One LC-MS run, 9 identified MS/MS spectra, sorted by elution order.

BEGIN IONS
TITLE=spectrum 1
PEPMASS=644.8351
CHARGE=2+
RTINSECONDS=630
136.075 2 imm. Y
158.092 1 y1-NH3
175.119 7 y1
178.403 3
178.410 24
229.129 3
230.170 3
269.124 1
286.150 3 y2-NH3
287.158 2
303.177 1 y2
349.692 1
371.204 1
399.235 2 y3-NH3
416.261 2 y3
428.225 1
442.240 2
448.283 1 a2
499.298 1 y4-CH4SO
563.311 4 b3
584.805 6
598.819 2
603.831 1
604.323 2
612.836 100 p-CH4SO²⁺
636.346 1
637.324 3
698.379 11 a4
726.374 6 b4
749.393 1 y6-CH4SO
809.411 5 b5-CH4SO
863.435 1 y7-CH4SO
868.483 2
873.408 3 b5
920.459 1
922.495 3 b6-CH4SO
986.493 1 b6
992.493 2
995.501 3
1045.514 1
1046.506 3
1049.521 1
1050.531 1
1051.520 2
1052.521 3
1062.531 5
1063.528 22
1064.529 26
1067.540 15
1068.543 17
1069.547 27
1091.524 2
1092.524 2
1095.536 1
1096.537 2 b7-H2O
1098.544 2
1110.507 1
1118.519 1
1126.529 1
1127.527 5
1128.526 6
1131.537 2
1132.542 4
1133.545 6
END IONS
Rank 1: [TMTpro]-GNSYM[Oxidation]IQR
P(correct): 90%
Next best: none

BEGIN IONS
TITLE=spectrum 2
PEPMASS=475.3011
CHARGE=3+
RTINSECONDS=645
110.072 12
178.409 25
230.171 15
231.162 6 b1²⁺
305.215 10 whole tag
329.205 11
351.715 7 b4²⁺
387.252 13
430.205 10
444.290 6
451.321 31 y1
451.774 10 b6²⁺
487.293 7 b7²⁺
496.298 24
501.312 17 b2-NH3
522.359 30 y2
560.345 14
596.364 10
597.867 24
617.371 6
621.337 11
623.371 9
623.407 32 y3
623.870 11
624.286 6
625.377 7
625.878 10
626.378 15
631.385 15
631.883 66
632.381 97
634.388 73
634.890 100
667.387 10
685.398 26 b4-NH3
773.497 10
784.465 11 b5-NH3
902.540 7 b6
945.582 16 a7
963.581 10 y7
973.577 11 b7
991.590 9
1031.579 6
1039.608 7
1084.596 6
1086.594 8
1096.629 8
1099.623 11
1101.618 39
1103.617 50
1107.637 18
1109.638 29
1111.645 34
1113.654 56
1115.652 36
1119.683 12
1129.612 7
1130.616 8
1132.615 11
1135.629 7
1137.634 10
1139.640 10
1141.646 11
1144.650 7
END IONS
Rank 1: [TMTpro]-RGPSVTAK[TMTpro]
P(correct): 99%
Next best: none

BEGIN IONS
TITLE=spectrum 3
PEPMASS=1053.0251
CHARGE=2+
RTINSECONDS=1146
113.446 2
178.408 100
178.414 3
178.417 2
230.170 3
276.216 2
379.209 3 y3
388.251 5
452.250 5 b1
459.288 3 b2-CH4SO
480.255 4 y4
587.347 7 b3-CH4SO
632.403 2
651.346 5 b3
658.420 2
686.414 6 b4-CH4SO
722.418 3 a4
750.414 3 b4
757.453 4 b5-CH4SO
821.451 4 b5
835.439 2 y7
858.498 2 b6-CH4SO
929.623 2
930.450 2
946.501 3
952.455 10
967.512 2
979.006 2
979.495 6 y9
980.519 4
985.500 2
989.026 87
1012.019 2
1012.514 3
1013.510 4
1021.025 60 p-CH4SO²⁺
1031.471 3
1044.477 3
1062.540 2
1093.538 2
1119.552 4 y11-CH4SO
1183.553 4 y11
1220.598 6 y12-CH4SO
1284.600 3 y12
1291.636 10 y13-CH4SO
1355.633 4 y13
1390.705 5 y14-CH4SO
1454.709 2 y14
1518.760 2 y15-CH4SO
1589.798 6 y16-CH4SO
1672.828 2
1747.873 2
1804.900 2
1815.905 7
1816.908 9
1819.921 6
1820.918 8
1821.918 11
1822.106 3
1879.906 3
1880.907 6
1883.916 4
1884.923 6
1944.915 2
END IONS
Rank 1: [TMTpro]-M[Oxidation]AQVATGM[Oxidation]GSNQITFGR
P(correct): 90%
Next best: none

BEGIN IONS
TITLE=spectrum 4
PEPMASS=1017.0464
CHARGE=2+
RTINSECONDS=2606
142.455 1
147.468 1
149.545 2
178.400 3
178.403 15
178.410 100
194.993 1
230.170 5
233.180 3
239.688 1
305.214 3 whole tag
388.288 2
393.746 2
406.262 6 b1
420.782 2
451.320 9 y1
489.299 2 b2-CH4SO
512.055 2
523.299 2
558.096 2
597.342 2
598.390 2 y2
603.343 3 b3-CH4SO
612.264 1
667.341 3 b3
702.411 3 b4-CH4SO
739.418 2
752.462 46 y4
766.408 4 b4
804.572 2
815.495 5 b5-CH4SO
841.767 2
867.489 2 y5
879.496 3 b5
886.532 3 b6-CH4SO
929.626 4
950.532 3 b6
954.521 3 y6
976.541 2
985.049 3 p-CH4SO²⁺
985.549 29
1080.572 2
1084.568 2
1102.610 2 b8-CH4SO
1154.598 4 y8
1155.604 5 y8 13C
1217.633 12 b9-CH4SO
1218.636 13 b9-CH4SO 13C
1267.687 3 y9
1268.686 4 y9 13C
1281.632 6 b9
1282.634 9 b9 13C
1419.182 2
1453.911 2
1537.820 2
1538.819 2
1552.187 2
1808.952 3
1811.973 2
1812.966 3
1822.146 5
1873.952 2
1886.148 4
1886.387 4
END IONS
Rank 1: [TMTpro]-TM[Oxidation]NVLAESDPGFK[TMTpro]
P(correct): 99%
Next best: none

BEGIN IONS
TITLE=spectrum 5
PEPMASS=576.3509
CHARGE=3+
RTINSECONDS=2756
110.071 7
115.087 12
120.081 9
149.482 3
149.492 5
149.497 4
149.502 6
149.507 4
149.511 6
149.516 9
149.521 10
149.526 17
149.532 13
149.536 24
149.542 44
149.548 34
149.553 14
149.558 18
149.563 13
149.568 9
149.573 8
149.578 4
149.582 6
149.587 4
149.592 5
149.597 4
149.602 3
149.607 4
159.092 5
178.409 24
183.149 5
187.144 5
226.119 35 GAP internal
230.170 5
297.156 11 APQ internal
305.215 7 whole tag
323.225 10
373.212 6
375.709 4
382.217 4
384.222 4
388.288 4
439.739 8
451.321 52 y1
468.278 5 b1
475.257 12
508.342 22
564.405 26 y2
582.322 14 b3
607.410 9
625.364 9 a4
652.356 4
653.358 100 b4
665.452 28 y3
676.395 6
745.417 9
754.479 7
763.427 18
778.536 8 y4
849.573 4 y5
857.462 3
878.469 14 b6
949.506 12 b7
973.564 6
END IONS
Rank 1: [TMTpro]-YGGAPQALTLK[TMTpro]
P(correct): 99%
Next best: none

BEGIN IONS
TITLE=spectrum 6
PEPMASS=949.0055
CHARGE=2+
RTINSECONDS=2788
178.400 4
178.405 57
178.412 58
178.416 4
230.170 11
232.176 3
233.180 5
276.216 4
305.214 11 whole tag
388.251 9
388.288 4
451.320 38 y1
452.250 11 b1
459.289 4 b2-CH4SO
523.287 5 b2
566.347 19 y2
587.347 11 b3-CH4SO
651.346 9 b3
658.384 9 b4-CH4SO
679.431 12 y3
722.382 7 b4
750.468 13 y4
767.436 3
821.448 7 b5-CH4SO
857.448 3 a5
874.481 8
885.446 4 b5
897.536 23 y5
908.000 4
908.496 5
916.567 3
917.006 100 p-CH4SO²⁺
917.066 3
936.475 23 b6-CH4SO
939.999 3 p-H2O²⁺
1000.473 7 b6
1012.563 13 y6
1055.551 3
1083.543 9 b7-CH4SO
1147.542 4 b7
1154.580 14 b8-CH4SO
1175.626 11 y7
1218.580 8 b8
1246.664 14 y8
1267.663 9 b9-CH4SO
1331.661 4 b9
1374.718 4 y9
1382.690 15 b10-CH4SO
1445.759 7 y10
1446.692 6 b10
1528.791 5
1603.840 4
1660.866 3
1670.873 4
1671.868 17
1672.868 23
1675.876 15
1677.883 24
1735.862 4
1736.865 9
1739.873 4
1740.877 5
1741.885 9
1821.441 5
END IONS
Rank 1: [TMTpro]-M[Oxidation]AQAYDFALDK[TMTpro]
P(correct): 99%
Next best: none

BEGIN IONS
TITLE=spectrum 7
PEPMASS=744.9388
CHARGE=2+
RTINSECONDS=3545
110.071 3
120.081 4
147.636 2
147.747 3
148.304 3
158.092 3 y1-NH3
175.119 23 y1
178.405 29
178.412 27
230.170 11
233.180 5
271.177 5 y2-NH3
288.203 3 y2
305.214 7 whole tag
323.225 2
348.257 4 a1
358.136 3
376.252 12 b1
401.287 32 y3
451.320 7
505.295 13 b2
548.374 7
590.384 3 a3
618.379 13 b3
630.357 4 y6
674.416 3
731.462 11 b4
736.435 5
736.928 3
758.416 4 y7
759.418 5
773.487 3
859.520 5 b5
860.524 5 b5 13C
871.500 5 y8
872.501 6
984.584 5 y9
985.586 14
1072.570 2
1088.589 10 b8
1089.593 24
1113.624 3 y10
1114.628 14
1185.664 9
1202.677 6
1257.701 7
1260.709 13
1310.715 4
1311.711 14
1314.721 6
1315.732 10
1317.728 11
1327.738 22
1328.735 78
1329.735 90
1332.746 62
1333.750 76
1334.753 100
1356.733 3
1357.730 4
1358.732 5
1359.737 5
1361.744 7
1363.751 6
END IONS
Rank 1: [TMTpro]-AELLQGGDLLR
P(correct): 99%
Next best: none

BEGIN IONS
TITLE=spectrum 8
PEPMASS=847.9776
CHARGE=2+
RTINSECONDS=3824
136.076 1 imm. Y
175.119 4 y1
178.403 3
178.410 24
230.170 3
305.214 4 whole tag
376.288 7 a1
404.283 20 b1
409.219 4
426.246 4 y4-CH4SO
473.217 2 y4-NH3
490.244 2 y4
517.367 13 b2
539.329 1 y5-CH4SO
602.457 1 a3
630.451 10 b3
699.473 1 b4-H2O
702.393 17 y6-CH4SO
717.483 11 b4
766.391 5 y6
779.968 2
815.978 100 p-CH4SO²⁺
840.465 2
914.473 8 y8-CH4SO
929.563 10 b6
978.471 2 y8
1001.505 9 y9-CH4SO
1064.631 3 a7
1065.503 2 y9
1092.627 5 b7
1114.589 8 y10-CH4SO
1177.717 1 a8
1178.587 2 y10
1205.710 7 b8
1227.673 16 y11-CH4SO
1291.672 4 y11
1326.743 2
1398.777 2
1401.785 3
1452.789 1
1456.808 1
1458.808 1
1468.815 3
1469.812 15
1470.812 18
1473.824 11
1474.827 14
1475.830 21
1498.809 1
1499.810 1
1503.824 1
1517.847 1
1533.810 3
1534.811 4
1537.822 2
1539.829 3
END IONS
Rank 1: [TMTpro]-VLLSPDYLPAM[Oxidation]R
P(correct): 99%
Next best: none

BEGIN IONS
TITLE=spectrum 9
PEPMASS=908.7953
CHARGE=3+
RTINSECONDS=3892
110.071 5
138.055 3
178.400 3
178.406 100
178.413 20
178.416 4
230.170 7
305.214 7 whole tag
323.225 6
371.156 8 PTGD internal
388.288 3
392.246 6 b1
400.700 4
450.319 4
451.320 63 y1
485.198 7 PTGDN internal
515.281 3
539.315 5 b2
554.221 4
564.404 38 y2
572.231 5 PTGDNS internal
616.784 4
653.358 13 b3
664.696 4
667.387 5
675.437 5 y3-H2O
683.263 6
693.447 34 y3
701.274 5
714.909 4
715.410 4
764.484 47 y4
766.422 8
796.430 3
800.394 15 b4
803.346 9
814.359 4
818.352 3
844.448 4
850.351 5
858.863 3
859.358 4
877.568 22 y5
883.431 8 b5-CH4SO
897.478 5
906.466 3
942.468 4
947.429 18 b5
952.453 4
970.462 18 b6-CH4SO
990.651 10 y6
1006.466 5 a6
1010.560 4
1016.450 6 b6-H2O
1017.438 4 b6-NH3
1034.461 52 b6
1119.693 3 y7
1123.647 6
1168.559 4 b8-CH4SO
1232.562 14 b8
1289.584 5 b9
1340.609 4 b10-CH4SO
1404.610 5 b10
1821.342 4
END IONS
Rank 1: [TMTpro]-SFNM[Oxidation]M[Oxidation]SPTGDNSELLAEIK[TMTpro]
P(correct): 99%
Next best: none

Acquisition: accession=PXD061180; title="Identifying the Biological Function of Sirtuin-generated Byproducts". organism=Homo sapiens. Experimental condition: strain: HCT116; material: cell lysate; extract: soluble fraction after 48-58 °C heat gradient; multiplexed treatments: water control, O-acetyl-ADP-ribose, ADP-ribose, nicotinamide, NAD, AMP (1 mM each). Enzyme used for proteolysis: trypsin. Setup: Orbitrap Fusion Lumos, HCD.